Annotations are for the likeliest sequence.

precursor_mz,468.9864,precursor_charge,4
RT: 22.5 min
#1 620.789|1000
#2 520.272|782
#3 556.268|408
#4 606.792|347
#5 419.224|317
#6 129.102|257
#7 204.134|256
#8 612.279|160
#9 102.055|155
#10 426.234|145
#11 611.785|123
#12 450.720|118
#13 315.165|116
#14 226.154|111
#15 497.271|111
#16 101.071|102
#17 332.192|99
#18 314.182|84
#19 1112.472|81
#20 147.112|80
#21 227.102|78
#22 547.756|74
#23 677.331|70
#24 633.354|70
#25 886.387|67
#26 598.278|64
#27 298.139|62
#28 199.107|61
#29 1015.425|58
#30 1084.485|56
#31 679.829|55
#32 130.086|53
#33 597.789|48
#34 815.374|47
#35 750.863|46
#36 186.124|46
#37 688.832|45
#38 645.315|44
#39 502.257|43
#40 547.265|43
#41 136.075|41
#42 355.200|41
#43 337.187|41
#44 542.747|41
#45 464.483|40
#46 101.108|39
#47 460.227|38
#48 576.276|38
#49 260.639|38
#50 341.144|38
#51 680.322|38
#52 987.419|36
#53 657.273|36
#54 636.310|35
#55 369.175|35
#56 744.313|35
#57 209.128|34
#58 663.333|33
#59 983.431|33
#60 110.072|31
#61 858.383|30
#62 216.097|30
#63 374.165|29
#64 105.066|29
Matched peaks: 101.071 -> imm(Q), 101.108 -> a(1), 102.055 -> imm(E), 105.066 -> b(2)-NH3^2, 129.102 -> y(1)-H2O, 130.086 -> y(1)-NH3, 147.112 -> y(1), 186.124 -> y(2)-H2O, 199.107 -> int. PE-CO, 204.134 -> y(2), 209.128 -> b(2)-NH3, 216.097 -> int. SQ, 226.154 -> b(2), 227.102 -> int. PE, 260.639 -> y(5)^2, 298.139 -> int. PEA, 314.182 -> y(3)-H2O, 315.165 -> y(3)-NH3, 332.192 -> y(3), 337.187 -> b(3)-H2O, 341.144 -> int. PNE, 355.200 -> b(3), 369.175 -> int. PEAA, 374.165 -> int. TSQG, 419.224 -> y(4), 426.234 -> b(4), 450.720 -> b(8)^2, 464.483 -> precursor-H2O^4, 497.271 -> b(5), 502.257 -> y(5)-H2O, 520.272 -> y(5), 547.265 -> b(10)-H2O^2, 547.756 -> b(10)-NH3^2, 556.268 -> b(10)^2, 576.276 -> b(16)^3, 611.785 -> b(11)-H2O^2, 612.279 -> b(11)-NH3^2, 620.789 -> b(11)^2, 633.354 -> y(6), 636.310 -> y(11)-H2O^2, 645.315 -> y(11)^2, 677.331 -> b(12)^2, 679.829 -> y(12)-H2O^2, 680.322 -> y(12)-NH3^2, 688.832 -> y(12)^2, 750.863 -> y(14)-H2O^2
Possible peptides:
  KPEAASC(cam)RPNELTSQGK (99%)
Mods: carbamidomethylation on C7 | Species: Marchantia polymorpha | Neutral mass: 1871.916 Da | Order not shown by the fragments: K1-P2, C7-R8, P9-N10

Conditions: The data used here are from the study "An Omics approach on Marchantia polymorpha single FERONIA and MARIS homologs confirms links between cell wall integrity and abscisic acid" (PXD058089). Sample species: Marchantia polymorpha. Conditions of this sample: run type: fraction series; material: thallus with rhizoids; pooled conditions: Tak-1, Tak-2, Mpfer-1, Mpmri-1; extract: strong cation exchange fractionation; fraction: SCX fraction 8. The protease used was trypsin. Spectra were acquired by HCD fragmentation; the instrument was Q Exactive Plus.